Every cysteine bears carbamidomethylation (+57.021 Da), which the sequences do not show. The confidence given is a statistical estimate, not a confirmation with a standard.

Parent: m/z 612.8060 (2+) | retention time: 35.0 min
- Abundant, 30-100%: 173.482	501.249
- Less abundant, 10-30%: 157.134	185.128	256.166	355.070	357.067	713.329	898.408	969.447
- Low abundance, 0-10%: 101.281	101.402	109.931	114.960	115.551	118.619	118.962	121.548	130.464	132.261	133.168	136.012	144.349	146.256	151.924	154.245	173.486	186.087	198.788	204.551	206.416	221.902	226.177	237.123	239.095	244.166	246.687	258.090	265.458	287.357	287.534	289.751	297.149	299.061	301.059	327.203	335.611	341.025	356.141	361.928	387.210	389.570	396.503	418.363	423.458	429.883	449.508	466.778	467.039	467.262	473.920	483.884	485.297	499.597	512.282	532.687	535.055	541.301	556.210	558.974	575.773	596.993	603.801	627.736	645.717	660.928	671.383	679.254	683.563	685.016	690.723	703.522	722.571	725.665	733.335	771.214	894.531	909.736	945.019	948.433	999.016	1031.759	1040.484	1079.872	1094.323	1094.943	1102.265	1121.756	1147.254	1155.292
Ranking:
1) ALAAGQPDPCPK (confidence 99%)
Calculated monoisotopic mass: 1223.5969 Da | Error: +0.5 ppm | Intensity explained: 28% | Backbone bonds with an ion: 6 of 11 | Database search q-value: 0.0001 | Protein: Ketopantoate reductase N-terminal domain-containing protein (CHLRE_10g435850v5, A0A2K3DA63) | Location: 244-255 | Protein's organism: Chlamydomonas reinhardtii | Measured neutral mass: 1223.597 Da
Labelled peaks:
y2 244.166
y4 501.249
y6 713.329
y8 898.408
y9 969.447
y10 1040.484
b2 185.128
b3 256.166
b4 327.203
b6 512.282
a2 157.134
prec-H2O 2+ 603.801

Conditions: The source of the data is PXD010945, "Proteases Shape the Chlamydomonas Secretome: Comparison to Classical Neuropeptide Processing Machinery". Sample organism: Chlamydomonas reinhardtii. Experimental condition: material: soluble secretome of mating gametes; extract: SDS-PAGE gel slice, tryptic digest. Cleavage enzyme: trypsin. Fragmentation by HCD; spectra measured on Orbitrap Fusion.